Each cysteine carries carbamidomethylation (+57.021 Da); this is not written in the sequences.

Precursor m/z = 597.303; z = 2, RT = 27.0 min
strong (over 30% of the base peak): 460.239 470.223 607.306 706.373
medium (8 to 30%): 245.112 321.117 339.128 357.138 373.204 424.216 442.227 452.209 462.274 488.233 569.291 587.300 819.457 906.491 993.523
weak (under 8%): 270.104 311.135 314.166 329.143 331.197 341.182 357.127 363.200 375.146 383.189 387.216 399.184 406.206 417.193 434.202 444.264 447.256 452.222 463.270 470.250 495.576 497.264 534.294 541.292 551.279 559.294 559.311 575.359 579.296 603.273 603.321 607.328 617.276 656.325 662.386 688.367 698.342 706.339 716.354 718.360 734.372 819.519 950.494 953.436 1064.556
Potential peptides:
1. EASSIVFSKPE - 99%
Modifications: none | Chemical formula: C53H84N12O19 | Calculated mass: 1192.5976 Da | Explained intensity: 70% | Cleavages seen: 9 of 10 | Protein match: Cytochrome c2 (CCNA_03030, A0A0H3CC26) | Residues: 25-35 | Taxon: Caulobacter vibrioides | Precursor neutral mass: 1192.591 Da
Peak identities:
* 245.112 = y2 +PE
* 373.204 = y3 +K
* 460.239 = y4 +S
* 607.306 = y5 +F
* 706.373 = y6 +V
* 819.457 = y7 +I
* 906.491 = y8 +S
* 993.523 = y9 +S
* 497.264 = y9++
* 1064.556 = y10 +A
* 375.146 = b4
* 488.233 = b5 +I
* 587.300 = b6 +V
* 734.372 = b7 +F
* 442.227 = y4-H2O
* 688.367 = y6-H2O
* 270.104 = b3-H2O
* 357.138 = b4-H2O
* 470.223 = b5-H2O
* 569.291 = b6-H2O
* 716.354 = b7-H2O
* 363.200 = internal-FSK
* 447.256 = internal-SIVF

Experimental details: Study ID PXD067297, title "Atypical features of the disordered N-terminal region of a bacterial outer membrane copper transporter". Sample organism: Caulobacter vibrioides NA1000. Experimental condition: strain: NA1000; medium: PYE. Digest: trypsin. The experiment used timsTOF Pro as its mass spectrometer.